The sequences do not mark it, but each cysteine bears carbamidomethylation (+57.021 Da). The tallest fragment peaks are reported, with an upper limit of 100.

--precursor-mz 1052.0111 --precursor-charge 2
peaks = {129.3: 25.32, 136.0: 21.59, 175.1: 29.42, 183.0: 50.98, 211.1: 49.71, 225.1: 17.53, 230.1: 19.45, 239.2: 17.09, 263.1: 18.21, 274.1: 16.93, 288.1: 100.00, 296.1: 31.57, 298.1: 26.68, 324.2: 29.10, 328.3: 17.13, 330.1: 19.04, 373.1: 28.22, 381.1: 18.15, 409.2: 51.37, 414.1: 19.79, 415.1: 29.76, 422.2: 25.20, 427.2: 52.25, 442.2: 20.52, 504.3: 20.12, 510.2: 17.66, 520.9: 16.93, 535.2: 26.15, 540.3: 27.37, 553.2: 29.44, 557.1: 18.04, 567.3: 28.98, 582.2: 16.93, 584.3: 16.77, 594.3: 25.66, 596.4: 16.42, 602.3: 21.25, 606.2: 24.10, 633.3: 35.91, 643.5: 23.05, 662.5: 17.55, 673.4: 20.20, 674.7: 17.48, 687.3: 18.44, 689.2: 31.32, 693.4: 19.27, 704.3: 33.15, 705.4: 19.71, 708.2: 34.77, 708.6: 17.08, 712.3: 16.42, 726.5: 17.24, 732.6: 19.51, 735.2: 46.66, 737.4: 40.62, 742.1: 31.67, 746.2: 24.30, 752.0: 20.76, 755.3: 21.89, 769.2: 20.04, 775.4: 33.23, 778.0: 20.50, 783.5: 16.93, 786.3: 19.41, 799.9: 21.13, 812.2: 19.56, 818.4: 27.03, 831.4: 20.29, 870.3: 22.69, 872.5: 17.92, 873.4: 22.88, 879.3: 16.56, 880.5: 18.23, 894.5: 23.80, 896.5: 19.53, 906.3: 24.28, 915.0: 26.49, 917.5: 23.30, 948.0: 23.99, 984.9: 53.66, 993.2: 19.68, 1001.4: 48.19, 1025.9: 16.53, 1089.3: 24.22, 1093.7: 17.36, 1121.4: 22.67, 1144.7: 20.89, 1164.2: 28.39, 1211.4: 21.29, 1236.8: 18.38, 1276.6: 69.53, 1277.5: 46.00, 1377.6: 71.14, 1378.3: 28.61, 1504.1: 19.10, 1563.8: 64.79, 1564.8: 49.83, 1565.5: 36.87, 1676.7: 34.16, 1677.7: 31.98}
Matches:
  ESPIIWTGNQSWAETDLR (very strong, 99%)
Molecular formula: C93H139N25O31 | Monoisotopic mass: 2102.0069 Da | Bond coverage: 10 of 17 | Taxon: Trichodesmium erythraeum
What each peak is: 288.1 y2, 1377.6 y12, 1276.6 y11, 1563.8 y13, 427.2 b4, 409.2 b4-H2O, 1564.8 y13 isotope, 1277.5 y11 isotope, 633.3 y5, 708.2 b6-H2O, 1676.7 y14, 704.3 y6, 1677.7 y14 isotope, 296.1 b3-H2O, 689.2 y12++, 553.2 y9++, 175.1 y1, 540.3 b5, 873.4 y7-NH3, 504.3 y4, 705.4 y6 isotope, 687.3 y6-NH3, 726.5 b6

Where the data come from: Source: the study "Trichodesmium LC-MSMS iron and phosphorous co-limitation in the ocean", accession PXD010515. Species of origin: Trichodesmium erythraeum IMS101. Sample conditions: strain: IMS101. Peptides were generated by digestion with trypsin. Note that the instrument was Orbitrap Fusion. Fragment masses are of low resolution, good to about 0.5 m/z.